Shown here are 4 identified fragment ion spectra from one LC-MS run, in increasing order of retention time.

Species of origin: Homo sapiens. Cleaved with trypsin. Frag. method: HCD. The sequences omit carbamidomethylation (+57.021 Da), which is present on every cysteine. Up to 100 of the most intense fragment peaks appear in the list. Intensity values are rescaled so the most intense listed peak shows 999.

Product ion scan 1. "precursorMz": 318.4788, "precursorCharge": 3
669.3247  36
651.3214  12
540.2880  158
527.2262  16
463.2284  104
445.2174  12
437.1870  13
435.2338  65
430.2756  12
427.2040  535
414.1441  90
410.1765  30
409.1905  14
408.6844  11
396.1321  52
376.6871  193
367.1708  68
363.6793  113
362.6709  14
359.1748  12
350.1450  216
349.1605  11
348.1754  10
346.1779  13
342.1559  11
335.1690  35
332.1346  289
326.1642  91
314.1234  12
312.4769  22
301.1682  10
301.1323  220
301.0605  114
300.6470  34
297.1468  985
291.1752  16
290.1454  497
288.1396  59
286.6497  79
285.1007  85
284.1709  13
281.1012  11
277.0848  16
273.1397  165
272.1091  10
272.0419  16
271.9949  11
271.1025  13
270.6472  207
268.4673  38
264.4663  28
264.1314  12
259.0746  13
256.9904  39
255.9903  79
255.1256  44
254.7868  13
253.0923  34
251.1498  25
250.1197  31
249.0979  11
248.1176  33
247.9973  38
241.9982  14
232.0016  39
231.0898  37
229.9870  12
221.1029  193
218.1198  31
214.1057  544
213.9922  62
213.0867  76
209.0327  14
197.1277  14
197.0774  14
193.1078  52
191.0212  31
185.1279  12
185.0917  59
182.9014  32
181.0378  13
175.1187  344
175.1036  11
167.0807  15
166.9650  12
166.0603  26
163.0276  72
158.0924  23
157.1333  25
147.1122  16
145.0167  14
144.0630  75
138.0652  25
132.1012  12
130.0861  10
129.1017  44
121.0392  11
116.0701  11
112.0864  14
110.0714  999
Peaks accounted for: 110.0714 immonium H, 112.0864 immonium R-NH3, 158.0924 y1-NH3, 175.1187 y1, 214.1057 y3^2, 221.1029 b2-CH4SO, 251.1498 internal-IH, 253.0923 internal-HD, 259.0746 internal-M[Oxidation]E-H2O, 270.6472 y4^2, 277.0848 internal-M[Oxidation]E, 285.1007 b2, 290.1454 y2, 297.1468 precursor-CH4SO^3, 312.4769 precursor-H2O^3, 326.1642 y5-H2O^2, 335.1690 y5^2, 350.1450 b3-CH4SO, 376.6871 y6-CH4SO^2, 396.1321 b3-H2O, 408.6844 y6^2, 409.1905 y3-H2O, 410.1765 y3-NH3, 414.1441 b3, 427.2040 y3, 463.2284 b4-CH4SO, 527.2262 b4, 540.2880 y4, 651.3214 y5-H2O, 669.3247 y5
Match: HM[Oxidation]EIHDR
Assignment confidence: confident, 99%

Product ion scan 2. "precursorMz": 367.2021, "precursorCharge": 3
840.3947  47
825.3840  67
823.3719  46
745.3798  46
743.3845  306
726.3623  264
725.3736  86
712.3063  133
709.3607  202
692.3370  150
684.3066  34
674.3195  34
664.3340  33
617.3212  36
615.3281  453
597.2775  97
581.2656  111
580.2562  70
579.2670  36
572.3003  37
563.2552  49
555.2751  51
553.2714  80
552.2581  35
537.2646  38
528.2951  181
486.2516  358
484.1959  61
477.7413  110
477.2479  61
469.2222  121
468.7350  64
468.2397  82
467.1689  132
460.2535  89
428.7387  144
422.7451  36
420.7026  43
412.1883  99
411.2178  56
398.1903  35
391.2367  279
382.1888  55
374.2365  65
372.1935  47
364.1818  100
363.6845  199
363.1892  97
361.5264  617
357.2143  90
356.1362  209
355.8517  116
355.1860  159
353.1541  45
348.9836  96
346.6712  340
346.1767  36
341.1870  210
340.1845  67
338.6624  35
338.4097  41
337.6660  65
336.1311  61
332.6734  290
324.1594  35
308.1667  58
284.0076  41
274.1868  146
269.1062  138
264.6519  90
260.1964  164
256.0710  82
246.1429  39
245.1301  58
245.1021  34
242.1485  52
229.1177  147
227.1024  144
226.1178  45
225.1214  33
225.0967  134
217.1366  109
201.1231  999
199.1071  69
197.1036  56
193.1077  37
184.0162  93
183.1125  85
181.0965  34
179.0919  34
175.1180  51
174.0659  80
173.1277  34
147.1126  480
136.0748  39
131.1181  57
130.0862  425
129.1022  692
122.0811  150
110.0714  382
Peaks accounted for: 110.0714 immonium H, 129.1022 y1-H2O, 130.0862 y1-NH3, 147.1126 y1, 197.1036 internal-SH-CO, 201.1231 internal-DL-CO, 217.1366 internal-MI-CO, 225.0967 internal-SH, 226.1178 b2-H2O, 227.1024 b2-NH3, 229.1177 internal-DL, 242.1485 internal-LQ, 245.1301 internal-MI, 260.1964 y2, 264.6519 y4^2, 269.1062 internal-HM, 308.1667 y5^2, 340.1845 b3-NH3, 346.1767 b6-H2O^2, 346.6712 b6-NH3^2, 353.1541 internal-QSH, 355.1860 b6^2, 356.1362 internal-SHM, 357.2143 b3, 361.5264 precursor-NH3^3, 363.1892 y6-H2O^2, 363.6845 y6-NH3^2, 372.1935 y6^2, 382.1888 internal-HMI, 391.2367 y3, 412.1883 b7-NH3^2, 420.7026 b7^2, 428.7387 y7^2, 468.2397 b4-NH3, 468.7350 b8-NH3^2, 469.2222 internal-SHMI, 477.2479 b8^2, 477.7413 y8-NH3^2, 484.1959 internal-QSHM, 486.2516 y8^2, 528.2951 y4, 555.2751 b5-NH3, 572.3003 b5, 615.3281 y5, 692.3370 b6-NH3, 709.3607 b6, 725.3736 y6-H2O, 726.3623 y6-NH3, 743.3845 y6, 823.3719 b7-NH3, 840.3947 b7
Match: KDLQSHMIK
Assignment confidence: confident, 99%

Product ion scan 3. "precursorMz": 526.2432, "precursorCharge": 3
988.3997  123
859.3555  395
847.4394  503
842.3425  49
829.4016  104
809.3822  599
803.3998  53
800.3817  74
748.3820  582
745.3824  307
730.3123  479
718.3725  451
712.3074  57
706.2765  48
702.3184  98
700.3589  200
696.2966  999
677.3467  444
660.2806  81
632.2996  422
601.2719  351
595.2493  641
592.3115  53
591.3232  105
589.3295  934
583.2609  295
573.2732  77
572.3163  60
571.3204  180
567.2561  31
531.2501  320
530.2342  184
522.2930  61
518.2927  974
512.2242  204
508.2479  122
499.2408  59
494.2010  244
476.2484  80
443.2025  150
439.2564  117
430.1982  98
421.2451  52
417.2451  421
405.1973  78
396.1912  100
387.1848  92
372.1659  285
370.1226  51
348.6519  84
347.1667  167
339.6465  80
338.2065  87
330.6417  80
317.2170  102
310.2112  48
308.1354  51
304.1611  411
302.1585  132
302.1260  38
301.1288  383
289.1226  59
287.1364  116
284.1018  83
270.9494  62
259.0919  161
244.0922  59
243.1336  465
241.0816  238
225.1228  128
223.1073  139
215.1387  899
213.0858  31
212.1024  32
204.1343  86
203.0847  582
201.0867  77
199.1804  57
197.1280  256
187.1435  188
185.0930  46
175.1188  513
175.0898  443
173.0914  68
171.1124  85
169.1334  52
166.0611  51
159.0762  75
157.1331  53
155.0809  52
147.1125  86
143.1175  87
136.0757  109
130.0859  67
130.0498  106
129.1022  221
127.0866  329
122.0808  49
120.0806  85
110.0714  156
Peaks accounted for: 110.0714 immonium H, 136.0757 immonium Y, 175.1188 y1, 287.1364 y2-NH3, 301.1288 b2, 304.1611 y2, 372.1659 b3, 417.2451 y3, 443.2025 b4, 512.2242 b5-H2O, 518.2927 y4, 530.2342 b5, 571.3204 y5-H2O, 573.2732 a6, 583.2609 b6-H2O, 589.3295 y5, 601.2719 b6, 700.3589 y6-H2O, 702.3184 a7, 712.3074 b7-H2O, 718.3725 y6, 730.3123 b7, 829.4016 y7-H2O, 859.3555 b8, 988.3997 b9
Match: YHAASAEEQ[Deamidated]ATIER
Assignment confidence: confident, 99%

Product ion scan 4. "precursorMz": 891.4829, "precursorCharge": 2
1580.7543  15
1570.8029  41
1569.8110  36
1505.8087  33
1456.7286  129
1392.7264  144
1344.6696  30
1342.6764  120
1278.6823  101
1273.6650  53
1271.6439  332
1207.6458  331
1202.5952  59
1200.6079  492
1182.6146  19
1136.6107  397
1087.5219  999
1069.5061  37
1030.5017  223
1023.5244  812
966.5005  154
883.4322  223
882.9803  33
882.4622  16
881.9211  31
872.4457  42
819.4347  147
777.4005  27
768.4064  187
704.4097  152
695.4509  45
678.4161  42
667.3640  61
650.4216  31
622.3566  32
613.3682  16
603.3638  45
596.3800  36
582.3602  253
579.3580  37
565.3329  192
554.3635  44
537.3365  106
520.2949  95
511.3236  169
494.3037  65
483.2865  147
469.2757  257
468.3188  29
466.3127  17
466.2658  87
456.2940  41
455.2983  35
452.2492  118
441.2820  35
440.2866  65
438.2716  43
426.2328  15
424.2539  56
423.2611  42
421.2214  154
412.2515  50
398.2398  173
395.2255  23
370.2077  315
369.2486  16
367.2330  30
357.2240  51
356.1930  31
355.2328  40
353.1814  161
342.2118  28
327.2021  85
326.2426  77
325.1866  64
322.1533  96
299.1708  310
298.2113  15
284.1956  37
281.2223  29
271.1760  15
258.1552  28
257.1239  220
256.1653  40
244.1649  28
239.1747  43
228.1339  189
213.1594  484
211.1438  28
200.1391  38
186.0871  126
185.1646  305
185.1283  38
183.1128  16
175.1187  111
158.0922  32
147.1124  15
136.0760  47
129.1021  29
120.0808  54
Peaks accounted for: 120.0808 immonium F, 158.0922 y1-NH3, 175.1187 y1, 185.1283 internal-AL, 185.1646 a2, 186.0871 internal-NA, 200.1391 internal-IN-CO, 213.1594 b2, 228.1339 internal-IN, 256.1653 internal-AAL, 257.1239 internal-NAA, 258.1552 y2-CH4SO, 299.1708 internal-INA, 322.1533 y2, 326.2426 b3, 327.2021 internal-VIN, 357.2240 y3-CH4SO, 370.2077 internal-INAA, 398.2398 internal-VINA, 421.2214 y3, 423.2611 b4-NH3, 440.2866 b4, 456.2940 y4-CH4SO, 511.3236 b5, 520.2949 y4, 554.3635 a6, 565.3329 b6-NH3, 582.3602 b6, 603.3638 y5-CH4SO, 667.3640 y5, 678.4161 b7-NH3, 695.4509 b7, 704.4097 y6-CH4SO, 768.4064 y6, 819.4347 y7-CH4SO, 883.4322 y7, 966.5005 y8-CH4SO, 1023.5244 y9-CH4SO, 1030.5017 y8, 1069.5061 y9-H2O, 1087.5219 y9, 1136.6107 y10-CH4SO, 1200.6079 y10, 1207.6458 y11-CH4SO, 1271.6439 y11, 1278.6823 y12-CH4SO, 1342.6764 y12, 1392.7264 y13-CH4SO, 1456.7286 y13, 1505.8087 y14-CH4SO, 1569.8110 y14, 1570.8029 y14 M+1
Match: LVINAALGFDTFVVM[Oxidation]R
Assignment confidence: confident, 99%